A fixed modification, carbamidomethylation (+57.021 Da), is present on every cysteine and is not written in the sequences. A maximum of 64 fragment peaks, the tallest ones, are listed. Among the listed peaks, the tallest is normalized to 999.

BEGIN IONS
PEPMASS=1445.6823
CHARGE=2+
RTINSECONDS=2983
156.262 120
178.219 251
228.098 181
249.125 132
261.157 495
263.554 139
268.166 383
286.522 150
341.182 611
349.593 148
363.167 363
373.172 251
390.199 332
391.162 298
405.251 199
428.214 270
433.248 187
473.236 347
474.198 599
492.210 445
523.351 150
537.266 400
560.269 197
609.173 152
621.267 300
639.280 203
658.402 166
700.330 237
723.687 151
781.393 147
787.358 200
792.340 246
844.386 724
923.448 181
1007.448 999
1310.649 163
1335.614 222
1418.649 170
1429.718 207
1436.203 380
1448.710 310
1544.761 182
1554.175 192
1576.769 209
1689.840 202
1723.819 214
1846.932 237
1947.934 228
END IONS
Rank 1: ATIFIM(ox)DMNNFGAINTIYGSYFNEK
Probability correct: 60%
Other possibilities: ATIFIMDM(ox)NNFGAINTIYGSYFNEK (30%)
Positional isomers that this scan does not fully resolve.
Measured neutral mass: 2889.350 Da
Peak assignments under the best match: 268.166 b3-H2O, 373.172 y3-NH3, 390.199 y3, 391.162 internal FNE, 405.251 a4, 433.248 b4, 537.266 y4, 700.330 y5, 787.358 y6, 844.386 y7, 1007.448 y8, 1335.614 y11, 1448.710 y12, 1576.769 y14, 1723.819 y15

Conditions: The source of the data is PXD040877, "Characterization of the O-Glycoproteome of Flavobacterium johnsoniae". The sample comes from Flavobacterium johnsoniae UW101. Sample conditions: strain: UW101; extract: SDS-PAGE gel bands, trypsin digest. Digested with trypsin. Instrument: Orbitrap Fusion Lumos.